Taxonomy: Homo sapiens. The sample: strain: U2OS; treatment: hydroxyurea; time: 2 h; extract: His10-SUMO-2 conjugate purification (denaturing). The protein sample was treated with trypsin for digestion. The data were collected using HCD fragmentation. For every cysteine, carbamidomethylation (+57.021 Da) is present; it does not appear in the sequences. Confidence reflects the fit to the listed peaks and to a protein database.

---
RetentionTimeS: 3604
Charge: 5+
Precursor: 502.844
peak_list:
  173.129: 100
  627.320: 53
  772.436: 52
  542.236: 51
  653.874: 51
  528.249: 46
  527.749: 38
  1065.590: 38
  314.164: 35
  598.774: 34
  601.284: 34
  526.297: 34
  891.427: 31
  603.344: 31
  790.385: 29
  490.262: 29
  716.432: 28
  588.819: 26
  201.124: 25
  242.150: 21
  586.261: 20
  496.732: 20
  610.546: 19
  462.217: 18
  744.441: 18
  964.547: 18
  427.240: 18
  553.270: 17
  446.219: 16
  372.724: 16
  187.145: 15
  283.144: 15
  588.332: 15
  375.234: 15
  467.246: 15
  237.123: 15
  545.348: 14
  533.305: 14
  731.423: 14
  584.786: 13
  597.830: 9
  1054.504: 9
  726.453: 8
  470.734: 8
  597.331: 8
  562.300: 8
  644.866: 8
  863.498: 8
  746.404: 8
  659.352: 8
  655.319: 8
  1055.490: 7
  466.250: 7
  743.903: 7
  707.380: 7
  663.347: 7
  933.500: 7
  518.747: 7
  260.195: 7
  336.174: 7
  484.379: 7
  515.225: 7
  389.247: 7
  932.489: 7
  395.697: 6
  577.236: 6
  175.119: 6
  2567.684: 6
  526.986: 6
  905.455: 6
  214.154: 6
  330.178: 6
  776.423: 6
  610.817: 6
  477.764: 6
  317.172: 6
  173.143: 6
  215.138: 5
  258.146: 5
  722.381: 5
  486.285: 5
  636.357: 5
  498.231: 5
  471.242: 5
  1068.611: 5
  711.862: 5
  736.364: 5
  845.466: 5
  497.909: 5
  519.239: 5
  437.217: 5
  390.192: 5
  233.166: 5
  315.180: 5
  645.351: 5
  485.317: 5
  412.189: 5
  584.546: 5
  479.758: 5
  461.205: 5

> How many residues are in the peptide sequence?
21 amino acid residues.

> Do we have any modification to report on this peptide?
No modification to report.

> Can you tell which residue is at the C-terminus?
The residue is arginine (R).

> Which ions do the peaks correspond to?
175.119 [y1] | 375.234 [y3] | 490.262 [y4] | 627.320 [y5] | 314.164 [y5++] | 790.385 [y6] | 395.697 [y6++] | 891.427 [y7] | 446.219 [y7++] | 1054.504 [y8] | 527.749 [y8++] | 601.284 [y9++] | 586.261 [b6] | 462.217 [b9++] | 542.236 [b10++] | 598.774 [b11++] | 655.319 [b12++] | 437.217 [b12+++] | 237.123 [y4-NH3++] | 518.747 [y8-H2O++] | 519.239 [y8-NH3++] | 412.189 [FYT internal] | 515.225 [YHDV internal] | 528.249 [y8++ isotope]

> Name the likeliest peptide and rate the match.
AGRDGEISHCLLFYTYHDVTR
Match probability: 99%
Could also be: none

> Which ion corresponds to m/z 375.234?
The ion observed at m/z 375.234 is y3. It represents the last 3 residues (VTR), charge 1+.

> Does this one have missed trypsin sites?
Missed sites: 1, after R3.

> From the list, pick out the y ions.
y1, y3, y4, y5, y6, y7, y8 and y9.